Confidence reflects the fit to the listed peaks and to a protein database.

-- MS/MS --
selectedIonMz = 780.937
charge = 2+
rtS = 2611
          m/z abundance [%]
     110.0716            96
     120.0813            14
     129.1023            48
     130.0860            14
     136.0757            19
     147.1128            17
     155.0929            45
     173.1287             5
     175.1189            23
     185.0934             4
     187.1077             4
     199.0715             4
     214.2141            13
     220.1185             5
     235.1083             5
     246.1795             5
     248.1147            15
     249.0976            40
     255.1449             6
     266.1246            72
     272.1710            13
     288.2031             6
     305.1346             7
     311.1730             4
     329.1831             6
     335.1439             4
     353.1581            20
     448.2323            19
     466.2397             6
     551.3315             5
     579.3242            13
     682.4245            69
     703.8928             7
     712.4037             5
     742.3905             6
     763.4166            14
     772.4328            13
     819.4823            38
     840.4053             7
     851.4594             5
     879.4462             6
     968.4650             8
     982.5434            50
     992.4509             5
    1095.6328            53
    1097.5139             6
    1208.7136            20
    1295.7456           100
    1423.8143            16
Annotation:
| m/z | ion |
|---|---|
| 175.1189 | y1 +R |
| 272.1710 | y2 +P |
| 682.4245 | y6 |
| 819.4823 | y7 +H |
| 982.5434 | y8 +Y |
| 1095.6328 | y9 +I |
| 1208.7136 | y10 +I |
| 1295.7456 | y11 +S |
| 1423.8143 | y12 +Q |
| 712.4037 | y12++ |
| 266.1246 | b2 +HQ |
| 353.1581 | b3 +S |
| 466.2397 | b4 +I |
| 579.3242 | b5 +I |
| 742.3905 | b6 +Y |
| 879.4462 | b7 +H |
| 255.1449 | y2-NH3 |
| 703.8928 | y12-NH3++ |
| 248.1147 | b2-H2O |
| 249.0976 | b2-NH3 |
| 335.1439 | b3-H2O |
| 448.2323 | b4-H2O |
| 551.3315 | a5 |
| 185.0934 | int. PS |
| 311.1730 | int. QSI-H2O |
| 329.1831 | int. QSI |
| 110.0716 | imm(H) |
| 136.0757 | imm(Y) |
Candidate: HQSIIYHPSLLPR
ID confidence: almost certain, 99%
Alternative assignments: none
Mods: none; Calculated mass: 1559.8572 Da; Intensity explained: 75%; Bond coverage: 9 of 12; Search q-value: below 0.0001; Protein match: formyltetrahydrofolate dehydrogenase (DPMN_000340, A0A9D4RPE9); Organism: Dreissena polymorpha; Precursor neutral mass: 1559.859 Da; Order not fixed by the main ion series: P8-L11

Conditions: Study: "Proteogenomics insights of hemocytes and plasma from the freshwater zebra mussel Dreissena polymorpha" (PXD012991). Sample: Dreissena polymorpha. Protein digestion was performed with trypsin. Spectrometer: Q Exactive.